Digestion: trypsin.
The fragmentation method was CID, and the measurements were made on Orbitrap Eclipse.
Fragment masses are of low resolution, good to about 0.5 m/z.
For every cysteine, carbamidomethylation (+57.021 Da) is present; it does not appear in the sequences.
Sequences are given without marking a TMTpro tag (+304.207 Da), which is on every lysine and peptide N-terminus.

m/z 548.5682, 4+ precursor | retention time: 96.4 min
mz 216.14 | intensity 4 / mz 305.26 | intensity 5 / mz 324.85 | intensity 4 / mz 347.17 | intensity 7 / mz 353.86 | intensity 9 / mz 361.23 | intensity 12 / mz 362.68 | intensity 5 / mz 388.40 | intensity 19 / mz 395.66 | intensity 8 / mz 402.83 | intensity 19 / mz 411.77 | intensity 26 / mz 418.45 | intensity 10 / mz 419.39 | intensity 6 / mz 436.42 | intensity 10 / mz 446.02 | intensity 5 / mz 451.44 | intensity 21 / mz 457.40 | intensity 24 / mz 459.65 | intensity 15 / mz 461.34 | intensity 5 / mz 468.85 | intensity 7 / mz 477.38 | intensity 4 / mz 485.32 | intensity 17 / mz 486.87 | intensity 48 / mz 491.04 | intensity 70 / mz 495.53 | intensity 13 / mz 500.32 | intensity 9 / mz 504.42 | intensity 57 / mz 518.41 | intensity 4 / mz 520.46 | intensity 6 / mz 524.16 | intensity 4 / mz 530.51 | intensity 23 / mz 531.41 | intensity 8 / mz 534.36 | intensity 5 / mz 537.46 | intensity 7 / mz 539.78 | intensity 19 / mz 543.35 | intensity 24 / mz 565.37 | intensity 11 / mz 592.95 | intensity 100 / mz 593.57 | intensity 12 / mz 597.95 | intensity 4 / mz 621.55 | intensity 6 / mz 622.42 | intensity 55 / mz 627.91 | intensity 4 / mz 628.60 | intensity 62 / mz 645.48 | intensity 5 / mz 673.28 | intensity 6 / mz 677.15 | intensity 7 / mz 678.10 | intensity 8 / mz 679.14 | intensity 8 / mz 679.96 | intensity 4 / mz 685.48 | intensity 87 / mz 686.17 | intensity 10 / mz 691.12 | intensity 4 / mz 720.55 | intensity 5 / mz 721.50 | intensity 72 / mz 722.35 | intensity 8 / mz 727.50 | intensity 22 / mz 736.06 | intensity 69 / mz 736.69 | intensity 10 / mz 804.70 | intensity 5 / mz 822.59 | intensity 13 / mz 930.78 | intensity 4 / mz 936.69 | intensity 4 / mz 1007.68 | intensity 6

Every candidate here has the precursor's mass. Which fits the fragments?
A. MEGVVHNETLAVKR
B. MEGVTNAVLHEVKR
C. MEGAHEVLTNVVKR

B = MEGVTNAVLHEVKR. Matched b and y fragment ions: 13 for A, 24 for B and 10 for C.

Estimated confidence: 99%
Explained peaks: 592.95 = y7^2+ | 685.48 = y9^2+ | 721.50 = b4 | 491.04 = y10^3+ | 736.06 = y10^2+ | 628.60 = y8^2+ | 504.42 = b7^2+ | 622.42 = b3 | 486.87 = y5^2+ | 457.40 = y9^3+ | 543.35 = y12^3+ or y6^2+ | 495.53 = b7-18^2+ | 822.59 = b5 | 565.37 = b2 | 418.45 = y4^2+ | 436.42 = b1 | 353.86 = y3^2+ | 722.35 = b4 13C | 679.14 = b10^2+ | 1007.68 = b7 | 936.69 = b6